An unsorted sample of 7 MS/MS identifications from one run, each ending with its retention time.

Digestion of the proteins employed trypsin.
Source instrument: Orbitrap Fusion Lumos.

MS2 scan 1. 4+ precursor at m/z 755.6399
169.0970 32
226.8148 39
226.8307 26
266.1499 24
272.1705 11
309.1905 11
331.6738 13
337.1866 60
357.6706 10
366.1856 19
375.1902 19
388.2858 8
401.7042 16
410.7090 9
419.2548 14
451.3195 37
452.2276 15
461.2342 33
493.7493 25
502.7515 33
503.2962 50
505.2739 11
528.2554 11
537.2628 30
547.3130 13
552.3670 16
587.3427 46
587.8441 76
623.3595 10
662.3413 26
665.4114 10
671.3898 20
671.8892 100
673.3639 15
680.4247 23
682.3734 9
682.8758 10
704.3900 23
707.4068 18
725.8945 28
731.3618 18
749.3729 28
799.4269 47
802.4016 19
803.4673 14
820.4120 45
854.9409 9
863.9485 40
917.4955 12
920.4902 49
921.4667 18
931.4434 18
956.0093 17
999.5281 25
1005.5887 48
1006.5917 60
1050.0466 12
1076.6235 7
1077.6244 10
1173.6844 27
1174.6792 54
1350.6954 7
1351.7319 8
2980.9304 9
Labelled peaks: 272.1705 y2, 337.1866 y6^2+, 401.7042 y7^2+, 419.2548 b1, 547.3130 b2, 662.3413 b3, 673.3639 y6, 682.3734 y9^2+, 682.8758 y9^2+ iso1, 725.8945 y10^2+, 731.3618 b4-H2O, 749.3729 b4, 799.4269 y11^2+, 802.4016 y7, 820.4120 b5, 854.9409 y12-H2O^2+, 863.9485 y12^2+, 920.4902 y13^2+, 921.4667 b6, 931.4434 y8, 956.0093 y14^2+, 999.5281 y15^2+, 1050.0466 y16^2+
Candidates, best first:
  (tmtpro)-NQDSATTSALEFSK(tmtpro)EEAQTTPR - secure, 99%
tR = 60.3 min

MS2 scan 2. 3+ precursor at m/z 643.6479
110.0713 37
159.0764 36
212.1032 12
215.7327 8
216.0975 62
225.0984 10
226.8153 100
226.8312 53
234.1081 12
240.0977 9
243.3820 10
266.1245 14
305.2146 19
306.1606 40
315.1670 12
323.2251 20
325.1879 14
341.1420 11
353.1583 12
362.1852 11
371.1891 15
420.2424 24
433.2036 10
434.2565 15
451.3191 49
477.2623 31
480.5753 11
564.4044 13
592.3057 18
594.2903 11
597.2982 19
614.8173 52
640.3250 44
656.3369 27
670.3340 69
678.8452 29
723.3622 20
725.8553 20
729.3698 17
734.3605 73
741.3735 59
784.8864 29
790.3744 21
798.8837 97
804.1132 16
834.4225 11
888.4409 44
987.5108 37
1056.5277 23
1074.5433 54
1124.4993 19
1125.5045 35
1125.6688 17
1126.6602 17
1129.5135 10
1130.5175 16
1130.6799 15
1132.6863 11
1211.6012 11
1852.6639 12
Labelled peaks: 110.0713 imm H, 159.0764 y2-H2O, 216.0975 y3-H2O, 225.0984 internal SH, 234.1081 y3, 266.1245 internal HQ, 305.2146 tag ion, 315.1670 y4-H2O, 353.1583 internal SHQ, 420.2424 b1, 477.2623 b2, 597.2982 b8-H2O^2+, 640.3250 b3, 670.3340 b9^2+, 723.3622 b4-H2O, 725.8553 b10-NH3^2+, 734.3605 b10^2+, 741.3735 b4, 790.3744 b11-NH3^2+, 798.8837 b11^2+, 888.4409 b5, 987.5108 b6, 1056.5277 b7-H2O, 1074.5433 b7, 1211.6012 b8
Candidates, best first:
  (tmtpro)-DGYTFVSHQQEVGTG - secure, 99%
tR = 52.9 min

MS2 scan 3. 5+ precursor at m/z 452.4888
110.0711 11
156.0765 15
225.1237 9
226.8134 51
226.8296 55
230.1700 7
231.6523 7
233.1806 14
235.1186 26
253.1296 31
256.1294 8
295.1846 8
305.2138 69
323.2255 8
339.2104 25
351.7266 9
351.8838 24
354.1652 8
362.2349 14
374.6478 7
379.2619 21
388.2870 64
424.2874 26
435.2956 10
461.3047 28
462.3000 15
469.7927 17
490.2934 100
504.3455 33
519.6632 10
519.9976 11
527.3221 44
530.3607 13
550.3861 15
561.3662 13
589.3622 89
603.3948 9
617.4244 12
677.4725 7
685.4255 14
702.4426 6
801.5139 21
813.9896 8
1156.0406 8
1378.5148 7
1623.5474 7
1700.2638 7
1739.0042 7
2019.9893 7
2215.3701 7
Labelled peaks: 110.0711 imm H, 156.0765 y1, 235.1186 y2-H2O, 253.1296 y2, 256.1294 internal PGT, 305.2138 tag ion, 351.8838 y7^3+, 362.2349 b1, 462.3000 a2, 469.7927 y6-H2O^2+, 490.2934 b2, 519.6632 y9^3+, 519.9976 y9^3+ iso1, 527.3221 y7^2+, 561.3662 a3, 589.3622 b3, 603.3948 b6^2+, 685.4255 y3, 702.4426 b4, 801.5139 internal PGTIK(tmtpro)
Candidates, best first:
  (tmtpro)-GQVLAK(tmtpro)PGTIK(tmtpro)PH - secure, 99%
tR = 53.7 min

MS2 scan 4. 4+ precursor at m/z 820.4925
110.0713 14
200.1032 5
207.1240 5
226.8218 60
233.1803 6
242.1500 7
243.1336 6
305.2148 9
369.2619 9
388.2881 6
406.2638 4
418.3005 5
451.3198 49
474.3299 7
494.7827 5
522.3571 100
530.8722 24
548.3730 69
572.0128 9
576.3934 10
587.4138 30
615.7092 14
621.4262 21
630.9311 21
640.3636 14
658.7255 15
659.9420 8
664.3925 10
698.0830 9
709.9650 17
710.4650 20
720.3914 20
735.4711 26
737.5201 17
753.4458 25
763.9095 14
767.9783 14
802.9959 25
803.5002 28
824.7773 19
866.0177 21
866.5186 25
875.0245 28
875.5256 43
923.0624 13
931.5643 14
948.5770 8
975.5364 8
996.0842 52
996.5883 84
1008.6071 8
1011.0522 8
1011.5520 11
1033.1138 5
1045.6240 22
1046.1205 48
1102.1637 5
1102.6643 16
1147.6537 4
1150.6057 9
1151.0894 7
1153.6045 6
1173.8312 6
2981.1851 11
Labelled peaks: 200.1032 internal QA, 242.1500 internal IQ, 243.1336 internal LE, 305.2148 tag ion, 369.2619 b1^2+, 451.3198 y1, 474.3299 b3^2+, 522.3571 y2, 530.8722 b4^2+, 587.4138 b5^2+, 621.4262 y3, 630.9311 b6^2+, 709.9650 b8^2+, 710.4650 b8^2+ iso1, 735.4711 y4, 737.5201 b1, 802.9959 b10^2+, 803.5002 b10^2+ iso1, 866.0177 b12-H2O^2+, 866.5186 b12-NH3^2+, 875.0245 b12^2+, 875.5256 b12^2+ iso1, 931.5643 b13^2+, 948.5770 y7, 996.0842 b14^2+, 996.5883 b14^2+ iso1, 1045.6240 b15^2+, 1046.1205 b15^2+ iso1, 1102.1637 b16^2+, 1173.8312 b5
Candidates, best first:
  (tmtpro)-K(tmtpro)PLIISGTN(deam)AGSLEVIQAAANVAK(tmtpro) - probable, 90%
tR = 85.7 min

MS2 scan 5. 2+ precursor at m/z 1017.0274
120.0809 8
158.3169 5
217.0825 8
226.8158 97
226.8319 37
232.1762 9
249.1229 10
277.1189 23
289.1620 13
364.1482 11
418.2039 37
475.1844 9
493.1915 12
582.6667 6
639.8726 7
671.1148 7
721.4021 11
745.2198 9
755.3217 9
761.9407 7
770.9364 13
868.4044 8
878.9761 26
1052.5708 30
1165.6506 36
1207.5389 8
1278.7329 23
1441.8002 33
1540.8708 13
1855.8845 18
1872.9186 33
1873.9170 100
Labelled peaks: 120.0809 imm F, 217.0825 internal ES, 249.1229 a2, 277.1189 b2, 289.1620 y3, 364.1482 b3, 418.2039 y4, 475.1844 b4-H2O, 493.1915 b4, 639.8726 y9^2+, 721.4021 y10^2+, 755.3217 b6, 761.9407 y11-H2O^2+, 770.9364 y11^2+, 868.4044 b7, 878.9761 y13^2+, 1052.5708 y7, 1165.6506 y8, 1278.7329 y9, 1441.8002 y10, 1540.8708 y11
Candidates, best first:
  FESEVYILSK(tmtpro)DEGGR - secure, 99%
tR = 62.2 min

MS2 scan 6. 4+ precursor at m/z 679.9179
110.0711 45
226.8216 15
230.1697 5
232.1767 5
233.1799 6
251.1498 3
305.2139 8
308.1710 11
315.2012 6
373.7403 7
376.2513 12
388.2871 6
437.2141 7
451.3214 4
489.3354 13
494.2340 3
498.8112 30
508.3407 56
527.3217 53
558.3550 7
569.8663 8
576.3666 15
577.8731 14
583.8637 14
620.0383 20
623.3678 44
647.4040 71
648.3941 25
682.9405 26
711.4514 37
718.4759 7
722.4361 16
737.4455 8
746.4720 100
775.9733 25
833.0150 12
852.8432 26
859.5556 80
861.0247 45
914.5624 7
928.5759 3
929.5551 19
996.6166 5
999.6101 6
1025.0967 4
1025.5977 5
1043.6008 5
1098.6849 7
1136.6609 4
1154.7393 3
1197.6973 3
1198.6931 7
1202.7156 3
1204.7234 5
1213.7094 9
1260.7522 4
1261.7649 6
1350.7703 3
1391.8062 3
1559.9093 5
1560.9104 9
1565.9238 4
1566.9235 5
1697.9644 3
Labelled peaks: 110.0711 imm H, 251.1498 internal IH, 305.2139 tag ion, 308.1710 internal IHG, 376.2513 b1, 437.2141 internal HGLE, 451.3214 y1, 489.3354 b2, 498.8112 b7^2+, 508.3407 y2, 527.3217 b8^2+, 558.3550 b3-H2O, 576.3666 b3, 577.8731 y5^2+, 583.8637 b9^2+, 620.0383 y12^3+, 623.3678 y3, 647.4040 b4, 682.9405 y7^2+, 711.4514 y8^2+, 718.4759 a5, 722.4361 y4, 746.4720 b5, 775.9733 y9^2+, 859.5556 b6, 861.0247 y11^2+, 914.5624 internal PIK(tmtpro)VN(deam)G, 929.5551 y12^2+, 996.6166 b7, 1154.7393 y5
Candidates, best first:
  (tmtpro)-AISAVIHGLEGPIK(tmtpro)VN(deam)GK(tmtpro) - secure, 99%
tR = 82.8 min

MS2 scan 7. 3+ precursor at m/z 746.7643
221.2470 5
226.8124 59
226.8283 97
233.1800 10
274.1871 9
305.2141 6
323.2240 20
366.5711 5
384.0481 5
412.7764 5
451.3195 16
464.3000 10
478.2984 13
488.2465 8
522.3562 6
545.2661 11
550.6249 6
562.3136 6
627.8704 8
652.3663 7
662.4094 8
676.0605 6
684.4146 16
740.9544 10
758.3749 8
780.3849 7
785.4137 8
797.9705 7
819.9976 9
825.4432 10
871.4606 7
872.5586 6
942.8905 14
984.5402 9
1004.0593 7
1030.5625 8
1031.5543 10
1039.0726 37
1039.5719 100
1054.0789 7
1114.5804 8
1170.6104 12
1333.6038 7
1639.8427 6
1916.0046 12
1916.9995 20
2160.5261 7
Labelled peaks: 305.2141 tag ion, 412.7764 b2^2+, 478.2984 b3^2+, 488.2465 y4, 545.2661 y5, 627.8704 b6^2+, 684.4146 b7^2+, 740.9544 b8^2+, 758.3749 y7, 797.9705 b9^2+, 871.4606 y8, 984.5402 y9, 1170.6104 y11
Candidates, best first:
  (tmtpro)-K(tmtpro)SMIGQ(deam)LLNVGPSER - probable, 95%
tR = 80.4 min